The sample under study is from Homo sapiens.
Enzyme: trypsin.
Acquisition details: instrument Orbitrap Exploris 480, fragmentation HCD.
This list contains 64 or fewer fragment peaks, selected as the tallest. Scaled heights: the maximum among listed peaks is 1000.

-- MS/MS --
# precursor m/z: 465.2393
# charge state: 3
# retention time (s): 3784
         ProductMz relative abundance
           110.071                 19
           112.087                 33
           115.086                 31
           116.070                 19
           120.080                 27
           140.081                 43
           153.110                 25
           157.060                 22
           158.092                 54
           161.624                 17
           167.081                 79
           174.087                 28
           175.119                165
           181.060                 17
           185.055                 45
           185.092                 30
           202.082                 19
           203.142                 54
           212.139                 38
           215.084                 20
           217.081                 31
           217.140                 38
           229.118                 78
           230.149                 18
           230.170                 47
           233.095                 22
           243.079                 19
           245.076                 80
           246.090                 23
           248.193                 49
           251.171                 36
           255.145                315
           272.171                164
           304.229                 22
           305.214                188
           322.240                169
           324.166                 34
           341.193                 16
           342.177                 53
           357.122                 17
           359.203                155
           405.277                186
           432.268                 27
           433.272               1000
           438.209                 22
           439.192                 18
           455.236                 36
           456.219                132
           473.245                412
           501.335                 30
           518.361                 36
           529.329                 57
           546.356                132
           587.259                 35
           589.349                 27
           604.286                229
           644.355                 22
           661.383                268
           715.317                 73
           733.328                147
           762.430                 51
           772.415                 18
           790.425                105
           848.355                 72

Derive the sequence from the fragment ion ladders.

Precursor: m/z 465.2393; charge: 3+; neutral mass: 1392.696 Da.

Starting from water plus a proton (19.018), the y series reads from the C-terminus:
y1 175.119: +156.101 = R
y2 272.171: +97.052 = P
y3 359.203: +87.032 = S
y4 473.245: +114.042 = N
y5 604.286: +131.041 = M
y6 733.328: +129.042 = E
y7 848.355: +115.027 = D
From the final y ion to the full peptide (MH+): 545.35 = tentatively L/I + Q, after taking off the terminal +304.21, order unknown

The b series goes from the N-terminus, and its starting value is a proton (1.007):
b1 433.272: +432.265 = Q with the terminal +304.21
b2 546.356: +113.084 = L/I
b3 661.383: +115.027 = D
b4 790.425: +129.042 = E

Answer: the peptide is [TMTpro]-QLDEMNSPR, with calculated mass 1392.699 Da. The mass differences alone cannot distinguish L from I.

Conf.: 0.99
Assignments:
m/z 175.119: y1 +R
m/z 272.171: y2 +P
m/z 359.203: y3 +S
m/z 473.245: y4 +N
m/z 604.286: y5 +M
m/z 733.328: y6 +E
m/z 848.355: y7 +D
m/z 433.272: b1 +[TMTpro]-Q
m/z 546.356: b2 +L
m/z 661.383: b3 +D
m/z 790.425: b4 +E
m/z 158.092: y1-NH3
m/z 255.145: y2-NH3
m/z 341.193: y3-H2O
m/z 342.177: y3-NH3
m/z 455.236: y4-H2O
m/z 456.219: y4-NH3
m/z 587.259: y5-NH3
m/z 715.317: y6-H2O
m/z 529.329: b2-NH3
m/z 644.355: b3-NH3
m/z 772.415: b4-H2O
m/z 405.277: a1
m/z 518.361: a2
m/z 762.430: a4
m/z 167.081: int. SP-H2O
m/z 174.087: int. NS-CO
m/z 185.092: int. SP
m/z 202.082: int. NS
m/z 217.081: int. DE-CO
m/z 229.118: int. LD
m/z 245.076: int. DE
m/z 246.090: int. MN
m/z 112.087: immonium R-NH3
m/z 305.214: tag ion